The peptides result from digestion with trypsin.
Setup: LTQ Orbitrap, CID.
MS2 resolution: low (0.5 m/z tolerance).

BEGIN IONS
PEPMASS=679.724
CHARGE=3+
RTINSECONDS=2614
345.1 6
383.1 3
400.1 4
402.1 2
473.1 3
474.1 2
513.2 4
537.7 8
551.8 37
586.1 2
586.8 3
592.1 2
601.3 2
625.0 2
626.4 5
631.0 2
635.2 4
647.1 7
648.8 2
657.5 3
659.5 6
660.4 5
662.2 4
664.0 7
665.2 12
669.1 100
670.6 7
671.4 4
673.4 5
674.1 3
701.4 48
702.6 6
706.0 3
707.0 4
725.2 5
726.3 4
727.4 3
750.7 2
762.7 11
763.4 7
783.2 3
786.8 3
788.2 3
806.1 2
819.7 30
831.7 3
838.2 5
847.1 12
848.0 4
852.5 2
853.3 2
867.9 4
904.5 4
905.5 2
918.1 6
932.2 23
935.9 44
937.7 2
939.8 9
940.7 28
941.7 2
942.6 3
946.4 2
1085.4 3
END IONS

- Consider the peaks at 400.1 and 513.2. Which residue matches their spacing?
  The peaks are 113.1 apart, matching leucine or isoleucine (L/I) with residue mass 113.1.

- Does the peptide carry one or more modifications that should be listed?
  Yes, it is modified: a TMT 6/10/11-plex tag on the N-terminus.

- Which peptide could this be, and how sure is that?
  [TMT6plex]-DQLDSTGRPLVILPQR [very high, 99%]

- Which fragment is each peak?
  b1 (345.1), y3 (400.1), b2 (473.1), y4 (513.2), b8 2+ (551.8), y5 (626.4), y12 2+ (669.1), b4 (701.4), b12 2+ (762.7), b5 (788.2), b13 2+ (819.7), y15 2+ (847.1), b15 2+ (932.2), y8 (935.9), b7 (946.4)

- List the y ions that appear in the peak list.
  y3, y4, y5, y8, y12 and y15.

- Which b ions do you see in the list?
  b1, b2, b4, b5, b7, b8, b12, b13 and b15.

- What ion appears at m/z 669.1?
  For m/z 669.1, the assignment is y12 2+: the last 12 residues (STGRPLVILPQR), charge 2+.